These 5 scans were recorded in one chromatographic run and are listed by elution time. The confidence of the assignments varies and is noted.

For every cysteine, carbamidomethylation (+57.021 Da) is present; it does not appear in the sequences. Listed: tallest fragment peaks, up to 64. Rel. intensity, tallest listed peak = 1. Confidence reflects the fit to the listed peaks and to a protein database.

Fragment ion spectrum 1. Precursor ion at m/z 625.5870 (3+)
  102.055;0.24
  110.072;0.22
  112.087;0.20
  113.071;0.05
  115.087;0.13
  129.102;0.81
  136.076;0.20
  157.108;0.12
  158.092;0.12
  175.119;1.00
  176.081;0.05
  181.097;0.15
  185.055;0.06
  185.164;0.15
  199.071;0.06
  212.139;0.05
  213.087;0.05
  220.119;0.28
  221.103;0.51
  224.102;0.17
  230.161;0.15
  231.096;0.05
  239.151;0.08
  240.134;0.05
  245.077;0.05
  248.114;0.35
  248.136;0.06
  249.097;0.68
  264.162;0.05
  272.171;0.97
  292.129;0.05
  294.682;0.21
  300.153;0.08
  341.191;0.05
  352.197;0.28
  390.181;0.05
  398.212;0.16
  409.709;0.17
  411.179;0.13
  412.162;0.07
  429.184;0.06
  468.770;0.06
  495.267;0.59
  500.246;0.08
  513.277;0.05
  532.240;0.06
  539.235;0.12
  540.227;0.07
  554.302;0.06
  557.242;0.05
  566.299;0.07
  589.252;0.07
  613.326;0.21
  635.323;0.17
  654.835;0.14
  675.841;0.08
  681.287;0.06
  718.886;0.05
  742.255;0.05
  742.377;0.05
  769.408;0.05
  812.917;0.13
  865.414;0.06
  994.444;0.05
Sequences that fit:
- QHYQKETES[+79.9663]APGS[+79.9663]PR: strong, 90%
- QHYQKET[+79.9663]ESAPGS[+79.9663]PR: very weak, 10%
The peaks do not settle the modification site.
Elemental formula: C72H113N23O32P2; Share of listed intensity explained: 53%; Bond coverage: 4 of 14; Precursor neutral mass: 1873.739 Da
Fragment assignments (best match):
  102.055;0.24 "imm(E)"
  110.072;0.22 "imm(H)"
  112.087;0.20 "imm(R-NH3)"
  113.071;0.05 "?"
  115.087;0.13 "?"
  129.102;0.81 "?"
  136.076;0.20 "imm(Y)"
  157.108;0.12 "y1-H2O"
  158.092;0.12 "y1-NH3"
  175.119;1.00 "y1"
  176.081;0.05 "?"
  181.097;0.15 "?"
  185.055;0.06 "?"
  185.164;0.15 "?"
  199.071;0.06 "?"
  212.139;0.05 "?"
  213.087;0.05 "internal ET-H2O"
  220.119;0.28 "?"
  221.103;0.51 "?"
  224.102;0.17 "?"
  230.161;0.15 "?"
  231.096;0.05 "internal ET"
  239.151;0.08 "?"
  240.134;0.05 "?"
  245.077;0.05 "?"
  248.114;0.35 "b2-H2O"
  248.136;0.06 "y5-H3PO4++"
  249.097;0.68 "b2-NH3"
  264.162;0.05 "?"
  272.171;0.97 "y2"
  292.129;0.05 "internal YQ"
  294.682;0.21 "?"
  300.153;0.08 "?"
  341.191;0.05 "y3-H3PO4"
  352.197;0.28 "?"
  390.181;0.05 "?"
  398.212;0.16 "y4-H3PO4"
  409.709;0.17 "?"
  411.179;0.13 "b3-H2O"
  412.162;0.07 "b3-NH3"
  429.184;0.06 "b3"
  468.770;0.06 "?"
  495.267;0.59 "y5-H3PO4"
  500.246;0.08 "?"
  513.277;0.05 "?"
  532.240;0.06 "?"
  539.235;0.12 "b4-H2O"
  540.227;0.07 "b4-NH3"
  554.302;0.06 "?"
  557.242;0.05 "b4"
  566.299;0.07 "y6-H3PO4"
  589.252;0.07 "?"
  613.326;0.21 "?"
  635.323;0.17 "?"
  654.835;0.14 "?"
  675.841;0.08 "?"
  681.287;0.06 "b11-H2O++"
  718.886;0.05 "?"
  742.255;0.05 "?"
  742.377;0.05 "?"
  769.408;0.05 "?"
  812.917;0.13 "?"
  865.414;0.06 "?"
  994.444;0.05 "?"

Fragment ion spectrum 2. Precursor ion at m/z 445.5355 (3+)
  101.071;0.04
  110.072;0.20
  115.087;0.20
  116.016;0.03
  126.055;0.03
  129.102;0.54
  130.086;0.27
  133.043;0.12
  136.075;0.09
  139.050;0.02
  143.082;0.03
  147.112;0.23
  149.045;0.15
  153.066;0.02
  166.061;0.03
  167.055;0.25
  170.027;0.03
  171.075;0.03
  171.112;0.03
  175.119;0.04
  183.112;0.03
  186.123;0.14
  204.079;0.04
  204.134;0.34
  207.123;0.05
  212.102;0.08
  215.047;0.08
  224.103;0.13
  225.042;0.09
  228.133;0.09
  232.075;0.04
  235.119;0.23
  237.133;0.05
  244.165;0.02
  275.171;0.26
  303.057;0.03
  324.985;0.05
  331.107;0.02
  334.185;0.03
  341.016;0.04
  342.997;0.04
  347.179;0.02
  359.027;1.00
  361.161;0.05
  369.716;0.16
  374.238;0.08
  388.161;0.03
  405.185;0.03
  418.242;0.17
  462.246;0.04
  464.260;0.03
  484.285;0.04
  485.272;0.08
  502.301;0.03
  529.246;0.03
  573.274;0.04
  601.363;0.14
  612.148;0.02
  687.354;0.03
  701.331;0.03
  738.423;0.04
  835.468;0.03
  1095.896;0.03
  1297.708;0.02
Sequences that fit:
- ACS[+79.9663]TPHVQVAGK: weak, 60%
- ACST[+79.9663]PHVQVAGK: weak, 40%
The peaks do not settle the modification site.
Precursor neutral mass: 1333.585 Da
Fragment assignments (best match):
  101.071;0.04 "imm(Q)"
  110.072;0.20 "imm(H)"
  115.087;0.20 "?"
  116.016;0.03 "?"
  126.055;0.03 "?"
  129.102;0.54 "y1-H2O"
  130.086;0.27 "y1-NH3"
  133.043;0.12 "imm(C(cam))"
  136.075;0.09 "?"
  139.050;0.02 "?"
  143.082;0.03 "?"
  147.112;0.23 "y1"
  149.045;0.15 "?"
  153.066;0.02 "?"
  166.061;0.03 "?"
  167.055;0.25 "?"
  170.027;0.03 "?"
  171.075;0.03 "?"
  171.112;0.03 "?"
  175.119;0.04 "?"
  183.112;0.03 "?"
  186.123;0.14 "y2-H2O"
  204.079;0.04 "a2"
  204.134;0.34 "y2"
  207.123;0.05 "?"
  212.102;0.08 "?"
  215.047;0.08 "?"
  224.103;0.13 "?"
  225.042;0.09 "?"
  228.133;0.09 "internal VAG"
  232.075;0.04 "b2"
  235.119;0.23 "?"
  237.133;0.05 "?"
  244.165;0.02 "?"
  275.171;0.26 "y3"
  303.057;0.03 "?"
  324.985;0.05 "?"
  331.107;0.02 "?"
  334.185;0.03 "internal PHV"
  341.016;0.04 "?"
  342.997;0.04 "?"
  347.179;0.02 "?"
  359.027;1.00 "?"
  361.161;0.05 "?"
  369.716;0.16 "y7++"
  374.238;0.08 "y4"
  388.161;0.03 "?"
  405.185;0.03 "?"
  418.242;0.17 "y8++"
  462.246;0.04 "internal PHVQ"
  464.260;0.03 "internal HVQV"
  484.285;0.04 "?"
  485.272;0.08 "y5-NH3"
  502.301;0.03 "y5"
  529.246;0.03 "?"
  573.274;0.04 "?"
  601.363;0.14 "y6"
  612.148;0.02 "?"
  687.354;0.03 "?"
  701.331;0.03 "?"
  738.423;0.04 "y7"
  835.468;0.03 "y8"
  1095.896;0.03 "?"
  1297.708;0.02 "?"

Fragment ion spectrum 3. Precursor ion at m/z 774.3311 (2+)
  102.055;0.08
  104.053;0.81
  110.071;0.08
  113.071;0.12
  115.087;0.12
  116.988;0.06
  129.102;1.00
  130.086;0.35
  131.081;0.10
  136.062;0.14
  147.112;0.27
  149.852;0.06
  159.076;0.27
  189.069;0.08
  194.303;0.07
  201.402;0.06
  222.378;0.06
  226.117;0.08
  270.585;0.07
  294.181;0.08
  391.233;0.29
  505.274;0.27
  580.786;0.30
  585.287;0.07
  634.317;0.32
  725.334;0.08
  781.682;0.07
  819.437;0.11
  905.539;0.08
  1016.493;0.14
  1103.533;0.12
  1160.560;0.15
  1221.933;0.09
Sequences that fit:
- TGMGS[+79.9663]GSAGKEGGPFK: weak, 55%
- TGMGSGS[+79.9663]AGKEGGPFK: weak, 40%
The peaks do not settle the modification site.
Precursor neutral mass: 1546.648 Da
Fragment assignments (best match):
  102.055;0.08 "imm(E)"
  104.053;0.81 "imm(M)"
  110.071;0.08 "?"
  113.071;0.12 "?"
  115.087;0.12 "?"
  116.988;0.06 "?"
  129.102;1.00 "y1-H2O"
  130.086;0.35 "y1-NH3"
  131.081;0.10 "a2"
  136.062;0.14 "?"
  147.112;0.27 "y1"
  149.852;0.06 "?"
  159.076;0.27 "b2"
  189.069;0.08 "internal GM"
  194.303;0.07 "?"
  201.402;0.06 "?"
  222.378;0.06 "?"
  226.117;0.08 "?"
  270.585;0.07 "?"
  294.181;0.08 "y2"
  391.233;0.29 "y3"
  505.274;0.27 "y5"
  580.786;0.30 "y13-H3PO4++"
  585.287;0.07 "?"
  634.317;0.32 "y6"
  725.334;0.08 "precursor-H3PO4++"
  781.682;0.07 "?"
  819.437;0.11 "y8"
  905.539;0.08 "?"
  1016.493;0.14 "?"
  1103.533;0.12 "?"
  1160.560;0.15 "y13-H3PO4"
  1221.933;0.09 "?"

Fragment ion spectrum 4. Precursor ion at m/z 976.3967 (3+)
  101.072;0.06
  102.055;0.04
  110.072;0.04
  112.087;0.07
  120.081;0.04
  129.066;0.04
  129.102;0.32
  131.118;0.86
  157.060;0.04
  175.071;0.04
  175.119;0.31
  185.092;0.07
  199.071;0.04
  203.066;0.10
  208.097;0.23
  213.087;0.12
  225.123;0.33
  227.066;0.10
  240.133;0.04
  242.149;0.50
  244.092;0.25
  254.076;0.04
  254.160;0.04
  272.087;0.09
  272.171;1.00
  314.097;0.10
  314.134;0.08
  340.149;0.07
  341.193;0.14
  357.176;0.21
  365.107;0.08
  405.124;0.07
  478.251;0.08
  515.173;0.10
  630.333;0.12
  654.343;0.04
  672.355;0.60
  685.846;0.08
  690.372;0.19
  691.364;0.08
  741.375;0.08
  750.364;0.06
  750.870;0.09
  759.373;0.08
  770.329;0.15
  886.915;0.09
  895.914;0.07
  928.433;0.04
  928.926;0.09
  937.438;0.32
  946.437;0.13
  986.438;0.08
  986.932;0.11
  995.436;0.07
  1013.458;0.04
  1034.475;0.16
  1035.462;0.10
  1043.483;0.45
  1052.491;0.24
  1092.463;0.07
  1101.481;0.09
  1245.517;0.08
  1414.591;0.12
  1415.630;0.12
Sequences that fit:
- LQDS[+79.9663]SDPDTGSEEEGSSRLSPPHS[+79.9663]PR: weak, 50%
- LQDSS[+79.9663]DPDTGSEEEGSSRLSPPHS[+79.9663]PR: weak, 50%
The peaks do not settle the modification site.
Precursor neutral mass: 2926.168 Da
Fragment assignments (best match):
  101.072;0.06 "imm(Q)"
  102.055;0.04 "imm(E)"
  110.072;0.04 "imm(H)"
  112.087;0.07 "imm(R-NH3)"
  120.081;0.04 "?"
  129.066;0.04 "?"
  129.102;0.32 "?"
  131.118;0.86 "?"
  157.060;0.04 "internal SS-H2O"
  175.071;0.04 "internal SS"
  175.119;0.31 "y1"
  185.092;0.07 "internal SP"
  199.071;0.04 "?"
  203.066;0.10 "internal SD"
  208.097;0.23 "?"
  213.087;0.12 "internal DP"
  225.123;0.33 "b2-NH3"
  227.066;0.10 "?"
  240.133;0.04 "?"
  242.149;0.50 "b2"
  244.092;0.25 "internal QD"
  254.076;0.04 "?"
  254.160;0.04 "y2-H2O"
  272.087;0.09 "?"
  272.171;1.00 "y2"
  314.097;0.10 "?"
  314.134;0.08 "internal PDT"
  340.149;0.07 "b3-NH3"
  341.193;0.14 "y3-H3PO4"
  357.176;0.21 "b3"
  365.107;0.08 "?"
  405.124;0.07 "?"
  478.251;0.08 "y4-H3PO4"
  515.173;0.10 "?"
  630.333;0.12 "y12-H3PO4++"
  654.343;0.04 "?"
  672.355;0.60 "y6-H3PO4"
  685.846;0.08 "?"
  690.372;0.19 "?"
  691.364;0.08 "?"
  741.375;0.08 "?"
  750.364;0.06 "?"
  750.870;0.09 "?"
  759.373;0.08 "y14-H3PO4++"
  770.329;0.15 "y6"
  886.915;0.09 "?"
  895.914;0.07 "y17-H3PO4++"
  928.433;0.04 "?"
  928.926;0.09 "?"
  937.438;0.32 "?"
  946.437;0.13 "?"
  986.438;0.08 "y18-H2O++"
  986.932;0.11 "y18-H2O++ iso1"
  995.436;0.07 "y18++"
  1013.458;0.04 "?"
  1034.475;0.16 "?"
  1035.462;0.10 "?"
  1043.483;0.45 "?"
  1052.491;0.24 "y20-H3PO4++"
  1092.463;0.07 "y20-H2O++"
  1101.481;0.09 "y20++"
  1245.517;0.08 "?"
  1414.591;0.12 "?"
  1415.630;0.12 "?"

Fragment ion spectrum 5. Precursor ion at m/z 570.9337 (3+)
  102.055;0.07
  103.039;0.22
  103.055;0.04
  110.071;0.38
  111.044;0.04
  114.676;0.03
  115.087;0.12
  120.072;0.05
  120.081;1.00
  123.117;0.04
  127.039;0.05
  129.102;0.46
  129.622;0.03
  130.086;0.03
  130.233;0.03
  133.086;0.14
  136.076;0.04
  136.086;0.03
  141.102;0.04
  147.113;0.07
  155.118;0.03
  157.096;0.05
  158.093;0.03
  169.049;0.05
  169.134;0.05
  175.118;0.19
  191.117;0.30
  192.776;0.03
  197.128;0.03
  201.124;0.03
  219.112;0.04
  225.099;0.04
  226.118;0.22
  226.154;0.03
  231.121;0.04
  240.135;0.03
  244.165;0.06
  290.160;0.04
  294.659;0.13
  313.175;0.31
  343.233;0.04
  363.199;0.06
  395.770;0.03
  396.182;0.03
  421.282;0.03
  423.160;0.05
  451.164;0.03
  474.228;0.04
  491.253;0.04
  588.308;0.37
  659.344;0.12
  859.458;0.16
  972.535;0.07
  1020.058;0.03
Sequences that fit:
- AFS[+79.9663]ESHISLAPQSTR: moderate, 65%
- AFSES[+79.9663]HISLAPQSTR: very weak, 30%
The peaks do not settle the modification site.
Precursor neutral mass: 1709.779 Da
Fragment assignments (best match):
  102.055;0.07 "imm(E)"
  103.039;0.22 "?"
  103.055;0.04 "?"
  110.071;0.38 "imm(H)"
  111.044;0.04 "?"
  114.676;0.03 "?"
  115.087;0.12 "?"
  120.072;0.05 "?"
  120.081;1.00 "imm(F)"
  123.117;0.04 "?"
  127.039;0.05 "?"
  129.102;0.46 "?"
  129.622;0.03 "?"
  130.086;0.03 "?"
  130.233;0.03 "?"
  133.086;0.14 "?"
  136.076;0.04 "?"
  136.086;0.03 "?"
  141.102;0.04 "?"
  147.113;0.07 "?"
  155.118;0.03 "?"
  157.096;0.05 "?"
  158.093;0.03 "y1-NH3"
  169.049;0.05 "?"
  169.134;0.05 "?"
  175.118;0.19 "y1"
  191.117;0.30 "a2"
  192.776;0.03 "?"
  197.128;0.03 "?"
  201.124;0.03 "internal IS"
  219.112;0.04 "b2"
  225.099;0.04 "internal SH"
  226.118;0.22 "internal PQ"
  226.154;0.03 "?"
  231.121;0.04 "?"
  240.135;0.03 "?"
  244.165;0.06 "?"
  290.160;0.04 "?"
  294.659;0.13 "y5++"
  313.175;0.31 "?"
  343.233;0.04 "?"
  363.199;0.06 "y3"
  395.770;0.03 "?"
  396.182;0.03 "?"
  421.282;0.03 "?"
  423.160;0.05 "?"
  451.164;0.03 "?"
  474.228;0.04 "y4-NH3"
  491.253;0.04 "y4"
  588.308;0.37 "y5"
  659.344;0.12 "y6"
  859.458;0.16 "y8"
  972.535;0.07 "y9"
  1020.058;0.03 "?"

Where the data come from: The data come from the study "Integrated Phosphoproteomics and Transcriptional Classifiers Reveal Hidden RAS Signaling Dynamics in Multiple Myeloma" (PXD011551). Organism: Homo sapiens. Phosphoproteomics of human multiple myeloma cell lines to study RAS-related signaling. Here two lines, MM.1S and AMO-1, are profiled in three biological replicates each, label-free. Conditions of this sample: health: multiple myeloma; strain: MM.1S; extract: phosphopeptide enrichment (Fe3+-IMAC). Cleavage enzyme: trypsin. Which instrument and fragmentation? Q Exactive Plus and HCD.